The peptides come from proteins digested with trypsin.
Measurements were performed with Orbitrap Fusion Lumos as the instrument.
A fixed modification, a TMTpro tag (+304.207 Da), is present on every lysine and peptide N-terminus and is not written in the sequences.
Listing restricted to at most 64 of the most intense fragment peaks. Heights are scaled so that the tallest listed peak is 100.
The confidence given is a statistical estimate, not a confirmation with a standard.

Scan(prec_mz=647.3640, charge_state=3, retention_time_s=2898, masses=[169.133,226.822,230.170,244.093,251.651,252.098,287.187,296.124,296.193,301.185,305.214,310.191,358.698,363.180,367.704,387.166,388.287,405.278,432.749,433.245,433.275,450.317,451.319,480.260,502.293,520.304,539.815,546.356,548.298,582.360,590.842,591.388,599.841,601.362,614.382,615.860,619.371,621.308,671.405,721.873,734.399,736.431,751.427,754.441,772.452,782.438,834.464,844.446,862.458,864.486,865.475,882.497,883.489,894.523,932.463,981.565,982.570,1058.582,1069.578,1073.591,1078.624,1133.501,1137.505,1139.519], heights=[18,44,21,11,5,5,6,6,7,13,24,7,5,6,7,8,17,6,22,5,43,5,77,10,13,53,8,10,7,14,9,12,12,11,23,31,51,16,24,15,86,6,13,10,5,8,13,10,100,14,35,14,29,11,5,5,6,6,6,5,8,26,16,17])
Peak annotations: 451.319 (y1 +K), 614.382 (y2 +Y), 671.405 (y3 +G), 754.441 (y4 +T[Dehydrated]), 882.497 (y5 +Q), 981.565 (y6 +V), 1078.624 (y7 +P), 539.815 (y7++), 433.275 (b1 +Q), 520.304 (b2 +S), 619.371 (b3 +V), 734.399 (b4 +D), 862.458 (b5 +Q), 1058.582 (b7 +PV), 736.431 (y4-H2O), 864.486 (y5-H2O), 865.475 (y5-NH3), 432.749 (y5-H2O++), 433.245 (y5-NH3++), 502.293 (b2-H2O), 601.362 (b3-H2O), 844.446 (b5-H2O), 405.278 (a1), 834.464 (a5), 244.093 (DQ internal), 305.214 (cleaved tag), 982.570 (y6 M+1)
Candidate sequences:
1) QSVDQPVQT[Dehydrated]GYK [probable]
Share of listed intensity explained: 60%; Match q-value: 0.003; Observed mass: 1939.070 Da